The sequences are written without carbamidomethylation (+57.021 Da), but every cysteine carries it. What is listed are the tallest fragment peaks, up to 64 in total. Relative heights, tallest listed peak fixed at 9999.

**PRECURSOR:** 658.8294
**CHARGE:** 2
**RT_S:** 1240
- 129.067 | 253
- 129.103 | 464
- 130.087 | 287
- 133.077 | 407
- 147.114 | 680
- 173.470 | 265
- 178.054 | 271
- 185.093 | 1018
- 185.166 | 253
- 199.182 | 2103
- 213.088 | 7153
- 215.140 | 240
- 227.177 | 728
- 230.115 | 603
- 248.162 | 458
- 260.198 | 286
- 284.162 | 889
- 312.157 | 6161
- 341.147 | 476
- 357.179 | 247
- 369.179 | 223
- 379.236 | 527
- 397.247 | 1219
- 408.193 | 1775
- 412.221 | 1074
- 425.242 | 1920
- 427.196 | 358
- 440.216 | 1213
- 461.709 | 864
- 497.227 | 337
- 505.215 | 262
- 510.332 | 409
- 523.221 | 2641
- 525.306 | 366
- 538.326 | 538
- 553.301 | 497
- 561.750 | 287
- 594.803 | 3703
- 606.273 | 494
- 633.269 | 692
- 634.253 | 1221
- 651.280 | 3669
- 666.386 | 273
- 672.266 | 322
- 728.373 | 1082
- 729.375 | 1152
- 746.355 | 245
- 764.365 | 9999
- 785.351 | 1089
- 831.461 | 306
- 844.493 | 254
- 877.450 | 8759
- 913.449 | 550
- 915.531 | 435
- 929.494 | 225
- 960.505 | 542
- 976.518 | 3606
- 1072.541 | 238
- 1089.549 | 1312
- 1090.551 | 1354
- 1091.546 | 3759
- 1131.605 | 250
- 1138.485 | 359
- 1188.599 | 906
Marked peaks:
ion	m/z
y1 +K	147.114
y2 +T	248.162
y3 +C	408.193
y4 +D	523.221
y5 +Q	651.280
y6 +L	764.365
y7 +I	877.450
y8 +V	976.518
y9 +D	1091.546
y10 +P	1188.599
y10(2+)	594.803
b2 +GA	129.067
b4 +PD	341.147
b5 +V	440.216
b6 +I	553.301
b7 +L	666.386
y1-H2O	129.103
y1-NH3	130.087
y4-H2O	505.215
y5-H2O	633.269
y5-NH3	634.253
y6-H2O	746.355
a5	412.221
a6	525.306
int PD-CO	185.093
int IL-CO	199.182
int PD	213.088
int IL	227.177
int PDV	312.157
int LQD	357.179
int PDVI	425.242
int PDVIL	538.326
Ranking:
1. GAPDVILQDCTK: high, 99%
Modifications: only the fixed ones | Molecular formula: C55H93N15O20S | Backbone bonds with an ion: 10 of 11 | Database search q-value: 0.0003 | Precursor neutral mass: 1315.644 Da

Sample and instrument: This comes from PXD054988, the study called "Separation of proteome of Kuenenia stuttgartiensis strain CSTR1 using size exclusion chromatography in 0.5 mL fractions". Biological source: Candidatus Kuenenia stuttgartensis. Cell extract of the anammox bacterium Kuenenia stuttgartiensis strain CSTR1 was separated by size exclusion chromatography into 0.5 mL fractions. Each fraction and the crude extract were analysed by shotgun proteomics to map protein elution profiles. Sample conditions: run type: fraction series; strain: CSTR1; material: cell extract; extract: size exclusion fraction F3 (0.5 mL); fraction: F3. The proteins were cleaved with trypsin. Recorded with HCD fragmentation (instrument: Orbitrap Fusion).